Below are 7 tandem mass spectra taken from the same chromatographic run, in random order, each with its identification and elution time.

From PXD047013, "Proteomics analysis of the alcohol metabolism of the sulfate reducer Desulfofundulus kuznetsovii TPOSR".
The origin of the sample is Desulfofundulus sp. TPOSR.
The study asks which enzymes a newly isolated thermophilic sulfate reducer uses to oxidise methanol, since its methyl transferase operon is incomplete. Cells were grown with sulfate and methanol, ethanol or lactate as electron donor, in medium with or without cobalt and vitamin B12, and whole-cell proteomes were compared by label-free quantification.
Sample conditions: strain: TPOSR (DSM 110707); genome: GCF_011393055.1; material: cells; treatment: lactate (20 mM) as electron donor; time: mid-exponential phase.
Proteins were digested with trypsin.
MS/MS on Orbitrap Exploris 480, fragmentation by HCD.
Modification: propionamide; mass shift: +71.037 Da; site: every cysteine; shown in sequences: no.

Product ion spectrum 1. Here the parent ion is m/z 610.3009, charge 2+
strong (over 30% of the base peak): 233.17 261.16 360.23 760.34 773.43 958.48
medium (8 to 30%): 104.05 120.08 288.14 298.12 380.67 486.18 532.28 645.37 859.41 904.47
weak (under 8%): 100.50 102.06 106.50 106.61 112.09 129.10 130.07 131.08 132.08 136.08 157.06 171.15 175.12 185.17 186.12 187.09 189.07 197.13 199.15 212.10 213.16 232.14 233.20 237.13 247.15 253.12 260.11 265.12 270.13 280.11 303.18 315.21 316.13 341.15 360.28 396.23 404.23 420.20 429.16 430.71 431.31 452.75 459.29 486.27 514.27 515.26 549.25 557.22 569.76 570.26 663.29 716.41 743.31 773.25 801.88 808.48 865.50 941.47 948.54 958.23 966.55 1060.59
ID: EWMGALQTAGR
Conf.: very strong
Also possible: n/a
Ion assignments:
175.12  y1
232.14  y2
303.18  y3
404.23  y4
532.28  y5
645.37  y6
716.41  y7
773.43  y8
904.47  y9
316.13  b2
514.27  y5-H2O
515.26  y5-NH3
298.12  b2-H2O
429.16  b3-H2O
486.18  b4-H2O
557.22  b5-H2O
102.06  a1
288.14  a2
260.11  internal MGA
104.05  Imm-M
112.09  Imm-R-NH3
Probable co-eluting peptide: FIVVPNEMNR/2 at m/z 609.82, with b2 261.16, b3 360.23, y3 420.20, y4 549.25, y5 663.29, y6 760.34, y7 859.41, y8 958.48
Retention time: 27.6 min

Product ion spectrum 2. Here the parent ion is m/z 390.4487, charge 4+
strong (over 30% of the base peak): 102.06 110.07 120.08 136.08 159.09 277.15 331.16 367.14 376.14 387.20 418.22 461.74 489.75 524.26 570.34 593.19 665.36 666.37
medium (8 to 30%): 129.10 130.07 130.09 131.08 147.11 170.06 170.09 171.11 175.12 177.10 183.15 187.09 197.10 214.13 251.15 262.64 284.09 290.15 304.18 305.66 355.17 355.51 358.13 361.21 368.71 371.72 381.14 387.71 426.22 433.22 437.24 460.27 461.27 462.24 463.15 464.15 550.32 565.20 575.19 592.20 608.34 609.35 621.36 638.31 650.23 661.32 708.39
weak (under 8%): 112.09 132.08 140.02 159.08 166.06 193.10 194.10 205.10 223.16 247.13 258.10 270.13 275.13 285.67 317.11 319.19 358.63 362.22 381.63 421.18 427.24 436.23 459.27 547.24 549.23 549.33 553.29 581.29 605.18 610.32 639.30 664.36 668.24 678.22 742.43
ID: GRFGYGFIHHPDR
Conf.: very strong
Also possible: n/a
Ion assignments:
175.12  y1
290.15  y2
387.20  y3
194.10  y3^2
524.26  y4
262.64  y4^2
661.32  y5
331.16  y5^2
387.71  y6^2
489.75  y8^2
214.13  b2
361.21  b3
418.22  b4
581.29  b5
638.31  b6
197.10  b2-NH3
553.29  a5
610.32  a6
110.07  Imm-H
112.09  Imm-R-NH3
120.08  Imm-F
136.08  Imm-Y
Retention time: 18.6 min

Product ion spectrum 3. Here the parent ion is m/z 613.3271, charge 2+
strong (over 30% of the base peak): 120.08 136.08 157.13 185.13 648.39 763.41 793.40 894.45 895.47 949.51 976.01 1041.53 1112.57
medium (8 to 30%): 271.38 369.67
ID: IAFMDFGIVGR
Conf.: very strong
Also possible: n/a
Ion assignments:
648.39  y6
763.41  y7
894.45  y8
1041.53  y9
1112.57  y10
185.13  b2
157.13  a2
120.08  Imm-F
Retention time: 42.8 min

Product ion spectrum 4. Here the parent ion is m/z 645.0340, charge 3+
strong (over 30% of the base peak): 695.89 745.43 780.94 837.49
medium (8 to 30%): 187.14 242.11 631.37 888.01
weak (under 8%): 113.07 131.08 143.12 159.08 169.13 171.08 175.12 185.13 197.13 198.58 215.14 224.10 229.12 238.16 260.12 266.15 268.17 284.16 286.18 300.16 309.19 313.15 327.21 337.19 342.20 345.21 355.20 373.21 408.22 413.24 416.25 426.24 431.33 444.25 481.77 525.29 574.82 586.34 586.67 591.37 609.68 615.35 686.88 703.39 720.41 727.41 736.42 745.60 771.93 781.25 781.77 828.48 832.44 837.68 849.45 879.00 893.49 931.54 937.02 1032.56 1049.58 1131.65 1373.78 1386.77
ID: ASTLAVELVSLEELFRR
Conf.: very strong
Also possible: n/a
Ion assignments:
175.12  y1
591.37  y4
720.41  y5
849.45  y6
481.77  y7^2
1049.58  y8
525.29  y8^2
574.82  y9^2
631.37  y10^2
695.89  y11^2
745.43  y12^2
780.94  y13^2
837.49  y14^2
888.01  y15^2
931.54  y16^2
159.08  b2
260.12  b3
373.21  b4
444.25  b5
703.39  y5-NH3
832.44  y6-NH3
1032.56  y8-NH3
686.88  y11-H2O^2
736.42  y12-H2O^2
771.93  y13-H2O^2
828.48  y14-H2O^2
879.00  y15-H2O^2
242.11  b3-H2O
355.20  b4-H2O
426.24  b5-H2O
131.08  a2
345.21  a4
416.25  a5
185.13  internal LA
187.14  internal TL-CO
197.13  internal TL-H2O
215.14  internal TL
229.12  internal VE
268.17  internal TLA-H2O
286.18  internal TLA
300.16  internal AVE
342.20  internal VEL
413.24  internal LAVE
Retention time: 55.6 min

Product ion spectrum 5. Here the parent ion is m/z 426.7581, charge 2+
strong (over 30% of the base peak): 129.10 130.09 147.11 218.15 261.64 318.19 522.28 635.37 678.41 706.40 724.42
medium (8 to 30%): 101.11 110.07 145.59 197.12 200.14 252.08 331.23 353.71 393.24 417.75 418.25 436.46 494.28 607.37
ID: RVHELAK
Conf.: strong
Also possible: n/a
Ion assignments:
147.11  y1
218.15  y2
331.23  y3
393.24  b3
522.28  b4
261.64  b4^2
635.37  b5
318.19  b5^2
706.40  b6
353.71  b6^2
129.10  y1-H2O
130.09  y1-NH3
200.14  y2-H2O
607.37  a5
678.41  a6
417.75  parent-H2O^2
418.25  parent-NH3^2
101.11  Imm-K
110.07  Imm-H
Retention time: 7.4 min

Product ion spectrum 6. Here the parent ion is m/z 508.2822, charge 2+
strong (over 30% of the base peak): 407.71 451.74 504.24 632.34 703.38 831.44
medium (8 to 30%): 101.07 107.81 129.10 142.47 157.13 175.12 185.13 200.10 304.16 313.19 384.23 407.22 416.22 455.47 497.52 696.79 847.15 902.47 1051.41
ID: IAQAKAEER
Conf.: very strong
Also possible: n/a
Ion assignments:
175.12  y1
304.16  y2
504.24  y4
632.34  y5
703.38  y6
831.44  y7
416.22  y7^2
902.47  y8
451.74  y8^2
185.13  b2
313.19  b3
384.23  b4
407.22  y7-H2O^2
407.71  y7-NH3^2
157.13  a2
200.10  internal AQ
101.07  Imm-Q
Retention time: 7.1 min

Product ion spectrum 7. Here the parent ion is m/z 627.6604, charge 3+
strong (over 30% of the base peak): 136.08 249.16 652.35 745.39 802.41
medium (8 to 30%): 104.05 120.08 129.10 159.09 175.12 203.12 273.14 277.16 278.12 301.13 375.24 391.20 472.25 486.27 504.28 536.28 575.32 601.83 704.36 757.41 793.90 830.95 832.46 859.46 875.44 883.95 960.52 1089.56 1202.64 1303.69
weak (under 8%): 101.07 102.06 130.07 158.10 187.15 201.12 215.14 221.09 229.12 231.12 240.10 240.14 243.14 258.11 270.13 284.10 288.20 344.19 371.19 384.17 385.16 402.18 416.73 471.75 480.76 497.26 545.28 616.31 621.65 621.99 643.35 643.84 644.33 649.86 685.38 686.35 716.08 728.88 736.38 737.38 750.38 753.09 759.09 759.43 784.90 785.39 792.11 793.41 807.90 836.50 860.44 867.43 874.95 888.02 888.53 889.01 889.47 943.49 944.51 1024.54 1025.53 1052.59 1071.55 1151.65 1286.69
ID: YGFGSAFVTDKYLKER
Conf.: very strong
Also possible: n/a
Ion assignments:
175.12  y1
836.50  y6
1052.59  y8
1151.65  y9
649.86  y10^2
685.38  y11^2
728.88  y12^2
757.41  y13^2
830.95  y14^2
859.46  y15^2
221.09  b2
621.65  parent-H2O^3
621.99  parent-NH3^3
102.06  Imm-E
120.08  Imm-F
136.08  Imm-Y
Retention time: 29.0 min